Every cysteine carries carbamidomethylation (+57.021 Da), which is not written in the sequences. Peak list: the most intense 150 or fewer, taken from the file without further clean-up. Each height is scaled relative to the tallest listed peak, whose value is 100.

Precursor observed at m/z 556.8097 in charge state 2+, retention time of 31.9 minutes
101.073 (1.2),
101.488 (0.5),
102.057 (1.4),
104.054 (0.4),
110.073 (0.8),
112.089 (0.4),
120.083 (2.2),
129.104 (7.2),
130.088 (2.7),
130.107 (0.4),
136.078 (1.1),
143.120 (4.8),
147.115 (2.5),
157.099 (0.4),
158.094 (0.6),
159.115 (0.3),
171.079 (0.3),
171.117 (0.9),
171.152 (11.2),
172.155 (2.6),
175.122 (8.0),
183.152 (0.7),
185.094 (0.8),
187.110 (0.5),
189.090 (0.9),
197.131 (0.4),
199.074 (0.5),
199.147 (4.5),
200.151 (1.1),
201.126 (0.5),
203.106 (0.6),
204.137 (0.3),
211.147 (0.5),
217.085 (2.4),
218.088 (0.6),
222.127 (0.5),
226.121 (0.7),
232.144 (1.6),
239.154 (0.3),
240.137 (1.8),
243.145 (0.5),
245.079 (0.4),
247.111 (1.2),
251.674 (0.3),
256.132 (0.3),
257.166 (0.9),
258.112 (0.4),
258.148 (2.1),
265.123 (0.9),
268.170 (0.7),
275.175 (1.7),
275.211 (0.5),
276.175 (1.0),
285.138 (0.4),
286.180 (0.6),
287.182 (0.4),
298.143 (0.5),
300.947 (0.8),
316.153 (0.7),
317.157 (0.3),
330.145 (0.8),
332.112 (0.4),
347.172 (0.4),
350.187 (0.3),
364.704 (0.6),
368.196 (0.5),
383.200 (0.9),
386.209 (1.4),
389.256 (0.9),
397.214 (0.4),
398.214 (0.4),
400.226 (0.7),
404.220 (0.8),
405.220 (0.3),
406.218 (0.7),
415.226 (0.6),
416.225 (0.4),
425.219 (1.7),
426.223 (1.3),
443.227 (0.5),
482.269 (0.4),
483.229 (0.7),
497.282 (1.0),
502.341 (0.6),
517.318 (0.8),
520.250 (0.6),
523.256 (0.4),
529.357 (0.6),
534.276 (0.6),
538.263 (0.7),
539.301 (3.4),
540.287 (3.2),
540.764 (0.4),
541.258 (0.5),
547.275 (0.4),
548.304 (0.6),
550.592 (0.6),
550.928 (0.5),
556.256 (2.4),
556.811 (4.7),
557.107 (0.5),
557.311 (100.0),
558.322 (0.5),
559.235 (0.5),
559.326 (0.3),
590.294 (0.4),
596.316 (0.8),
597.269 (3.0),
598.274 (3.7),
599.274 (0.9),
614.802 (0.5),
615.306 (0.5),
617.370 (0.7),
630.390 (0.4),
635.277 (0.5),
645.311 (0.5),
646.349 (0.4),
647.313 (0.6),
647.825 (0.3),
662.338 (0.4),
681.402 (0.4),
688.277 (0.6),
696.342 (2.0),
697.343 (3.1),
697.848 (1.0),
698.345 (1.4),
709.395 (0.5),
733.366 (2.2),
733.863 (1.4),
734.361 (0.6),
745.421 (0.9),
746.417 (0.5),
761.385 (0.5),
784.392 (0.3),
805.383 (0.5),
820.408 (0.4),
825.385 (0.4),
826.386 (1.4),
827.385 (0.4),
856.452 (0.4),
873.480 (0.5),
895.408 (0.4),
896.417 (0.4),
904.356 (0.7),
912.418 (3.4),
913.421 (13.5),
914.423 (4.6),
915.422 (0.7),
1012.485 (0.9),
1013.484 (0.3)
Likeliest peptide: [Gln->pyro-Glu]-QKQDLIEQK
Certainty: highly likely
Elemental formula: C48H81N13O17
Monoisotopic mass: 1111.5873 Da
Mass error: +15.7 ppm
Matched intensity: 13%
Bonds covered: 7 of 8
Protein: Acyltransferase family protein (RAK27_05825, A0AAW9K1D4)
Residues: 436-444
Organism: Carnobacterium maltaromaticum
Peaks accounted for: 147.115 y1, 275.175 y2, 404.220 y3, 630.390 y5, 745.421 y6, 873.480 y7, 240.137 b2, 368.196 b3, 483.229 b4, 596.316 b5, 709.395 b6, 129.104 y1-18, 130.088 y1-17, 257.166 y2-18, 258.148 y2-17, 386.209 y3-18, 364.704 y6-17^2, 856.452 y7-17, 222.127 b2-18, 350.187 b3-18, 681.402 a6, 548.304 parent-17^2, 556.811 parent^2, 101.073 imm. Q, 102.057 imm. E, 130.107 y1-18+i, 405.220 y3+i

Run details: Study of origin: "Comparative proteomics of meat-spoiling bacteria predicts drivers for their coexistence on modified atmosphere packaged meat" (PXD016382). The sample: material: bacterial cells; medium: meat simulation medium; time: exponential growth phase. Peptides were generated by digestion with trypsin. The mass spectrometer used was Q Exactive HF-X, with HCD as the fragmentation method.